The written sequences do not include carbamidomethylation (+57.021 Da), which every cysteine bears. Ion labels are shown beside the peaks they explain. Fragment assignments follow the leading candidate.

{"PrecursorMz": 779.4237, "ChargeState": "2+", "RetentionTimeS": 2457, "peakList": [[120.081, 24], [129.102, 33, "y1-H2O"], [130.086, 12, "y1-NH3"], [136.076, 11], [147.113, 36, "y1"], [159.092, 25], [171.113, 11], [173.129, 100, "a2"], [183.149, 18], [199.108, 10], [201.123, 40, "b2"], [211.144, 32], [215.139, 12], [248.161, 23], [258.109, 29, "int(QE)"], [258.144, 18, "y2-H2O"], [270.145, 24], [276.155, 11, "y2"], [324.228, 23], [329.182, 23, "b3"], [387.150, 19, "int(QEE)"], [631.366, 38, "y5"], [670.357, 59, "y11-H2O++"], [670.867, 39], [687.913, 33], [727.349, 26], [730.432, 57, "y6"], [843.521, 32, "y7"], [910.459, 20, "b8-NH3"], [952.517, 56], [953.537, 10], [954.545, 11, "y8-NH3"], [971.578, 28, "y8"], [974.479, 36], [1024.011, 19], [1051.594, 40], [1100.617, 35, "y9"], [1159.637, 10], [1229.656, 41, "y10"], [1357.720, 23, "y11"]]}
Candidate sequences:
1. TVQEEQIVELIEK (0.99)
Mods: none
Source protein: Kinesin-like protein KIF11 (KIF11, P52732)
Position in protein: 413-425
Protein's organism: Homo sapiens
Residues the ladder does not order: T1-V2, E9-I11

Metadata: The biological source of the sample is Homo sapiens. Recorded for this sample: run type: fraction series; strain: Hep3B; material: cells; health: hepatocellular carcinoma; method: Q Exactive, data-dependent LC-MS/MS; fraction: fraction 20. Fragmentation type: HCD.